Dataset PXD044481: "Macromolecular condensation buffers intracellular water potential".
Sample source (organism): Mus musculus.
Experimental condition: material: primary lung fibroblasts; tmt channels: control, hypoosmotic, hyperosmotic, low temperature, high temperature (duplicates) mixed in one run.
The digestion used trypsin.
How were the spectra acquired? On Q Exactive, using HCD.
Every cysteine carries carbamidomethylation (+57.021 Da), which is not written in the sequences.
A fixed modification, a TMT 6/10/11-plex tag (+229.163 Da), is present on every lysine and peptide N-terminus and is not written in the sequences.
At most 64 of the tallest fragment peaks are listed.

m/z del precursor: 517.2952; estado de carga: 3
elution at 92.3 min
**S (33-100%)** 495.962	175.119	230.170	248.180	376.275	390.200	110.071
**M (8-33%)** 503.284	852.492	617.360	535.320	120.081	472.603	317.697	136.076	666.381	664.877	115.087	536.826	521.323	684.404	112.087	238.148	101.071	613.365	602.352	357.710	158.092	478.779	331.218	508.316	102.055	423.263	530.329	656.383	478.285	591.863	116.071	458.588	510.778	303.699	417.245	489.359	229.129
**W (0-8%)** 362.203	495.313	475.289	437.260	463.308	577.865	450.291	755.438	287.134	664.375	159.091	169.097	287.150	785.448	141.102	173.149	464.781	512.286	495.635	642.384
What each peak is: y1 at 175.119 | y3 at 417.245 | y4 at 530.329 | b1 at 331.218 | b2 at 478.285 | b3²⁺ at 317.697 | b6²⁺ at 437.260 | b7²⁺ at 510.778 | y1-NH3 at 158.092 | y2-NH3 at 287.134 | y5-CH4SO at 613.365 | y6-CH4SO at 684.404 | y7-CH4SO at 755.438 | y8-CH4SO at 852.492 | b3-NH3 at 617.360 | b4-NH3²⁺ at 357.710 | b5-NH3 at 785.448 | a2 at 450.291 | p-CH4SO³⁺ at 495.962 | imm(E) at 102.055 | imm(R-NH3) at 112.087 | imm(F) at 120.081 | tag ion at 230.170
Proposed sequence: TFRPAAM(ox)LIER, high, 99%
Formula: C66[13C]4H117N18[15N]O18S
Calculated monoisotopic mass: 1548.8649 Da
Precursor error: -0.7 ppm
Matched intensity: 46%
Bonds covered: 7 of 10
Source protein: Laminin subunit beta-1 (Lamb1, P02469)
Neutral mass: 1548.864 Da
Order taken from the database: P4-A6, I9-E10